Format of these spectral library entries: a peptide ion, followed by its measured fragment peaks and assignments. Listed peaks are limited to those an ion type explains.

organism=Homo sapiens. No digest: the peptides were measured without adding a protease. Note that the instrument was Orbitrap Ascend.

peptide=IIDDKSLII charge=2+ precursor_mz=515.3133
132.102	296	y1+
199.181	835	a2+
227.175	158	b2+
245.186	142	y2+
644.363	184	a6+
654.347	153	b6-H2O+
672.356	665	b6+
757.443	313	a7+
767.429	263	b7-H2O+
785.440	999	b7+
803.452	970	y7+
870.524	149	a8+
898.525	622	b8+
916.536	313	y8+
Match probability: 99%